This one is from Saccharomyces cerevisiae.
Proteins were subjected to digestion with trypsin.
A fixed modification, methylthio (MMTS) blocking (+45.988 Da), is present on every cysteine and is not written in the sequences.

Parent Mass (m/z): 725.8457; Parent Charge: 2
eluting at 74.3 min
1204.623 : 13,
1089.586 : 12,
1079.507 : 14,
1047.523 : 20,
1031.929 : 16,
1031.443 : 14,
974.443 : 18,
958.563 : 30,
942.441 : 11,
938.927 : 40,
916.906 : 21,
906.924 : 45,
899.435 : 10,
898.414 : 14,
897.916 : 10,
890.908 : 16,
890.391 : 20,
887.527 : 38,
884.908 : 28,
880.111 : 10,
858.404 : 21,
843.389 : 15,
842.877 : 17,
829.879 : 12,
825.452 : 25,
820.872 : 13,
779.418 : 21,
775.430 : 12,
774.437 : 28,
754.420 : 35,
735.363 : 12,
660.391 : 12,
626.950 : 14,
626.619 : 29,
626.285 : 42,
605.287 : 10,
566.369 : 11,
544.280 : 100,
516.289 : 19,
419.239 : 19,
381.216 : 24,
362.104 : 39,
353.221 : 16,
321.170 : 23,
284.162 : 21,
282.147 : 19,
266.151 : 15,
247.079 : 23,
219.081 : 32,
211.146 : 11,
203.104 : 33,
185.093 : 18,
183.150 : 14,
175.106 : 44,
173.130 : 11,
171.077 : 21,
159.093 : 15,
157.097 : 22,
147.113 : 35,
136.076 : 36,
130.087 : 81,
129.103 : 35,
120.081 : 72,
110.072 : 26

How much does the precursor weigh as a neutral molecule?
The neutral mass is 1449.677 Da, from (m/z − 1.00728) × 2.

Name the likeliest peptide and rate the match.
DMDMALNQIMLR (prob. 0.99)

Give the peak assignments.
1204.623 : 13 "y10",
1089.586 : 12 "y9",
1079.507 : 14 "unknown",
1047.523 : 20 "unknown",
1031.929 : 16 "unknown",
1031.443 : 14 "unknown",
974.443 : 18 "unknown",
958.563 : 30 "y8",
942.441 : 11 "unknown",
938.927 : 40 "unknown",
916.906 : 21 "unknown",
906.924 : 45 "unknown",
899.435 : 10 "unknown",
898.414 : 14 "unknown",
897.916 : 10 "unknown",
890.908 : 16 "unknown",
890.391 : 20 "unknown",
887.527 : 38 "y7",
884.908 : 28 "unknown",
880.111 : 10 "unknown",
858.404 : 21 "unknown",
843.389 : 15 "unknown",
842.877 : 17 "unknown",
829.879 : 12 "unknown",
825.452 : 25 "unknown",
820.872 : 13 "unknown",
779.418 : 21 "unknown",
775.430 : 12 "unknown",
774.437 : 28 "y6",
754.420 : 35 "unknown",
735.363 : 12 "unknown",
660.391 : 12 "y5",
626.950 : 14 "unknown",
626.619 : 29 "unknown",
626.285 : 42 "unknown",
605.287 : 10 "unknown",
566.369 : 11 "unknown",
544.280 : 100 "unknown",
516.289 : 19 "unknown",
419.239 : 19 "y3",
381.216 : 24 "unknown",
362.104 : 39 "b3",
353.221 : 16 "unknown",
321.170 : 23 "unknown",
284.162 : 21 "unknown",
282.147 : 19 "unknown",
266.151 : 15 "unknown",
247.079 : 23 "b2",
219.081 : 32 "a2",
211.146 : 11 "unknown",
203.104 : 33 "unknown",
185.093 : 18 "unknown",
183.150 : 14 "unknown",
175.106 : 44 "unknown",
173.130 : 11 "unknown",
171.077 : 21 "unknown",
159.093 : 15 "unknown",
157.097 : 22 "unknown",
147.113 : 35 "unknown",
136.076 : 36 "unknown",
130.087 : 81 "unknown",
129.103 : 35 "unknown",
120.081 : 72 "unknown",
110.072 : 26 "unknown"

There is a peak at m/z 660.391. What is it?
The ion observed at m/z 660.391 is y5. It represents the last 5 residues (QIMLR), charge 1+.

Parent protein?
Hydroxyacylglutathione hydrolase, mitochondrial (GLO4, Q12320), residues 171 to 182.

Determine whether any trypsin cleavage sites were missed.
No missed sites.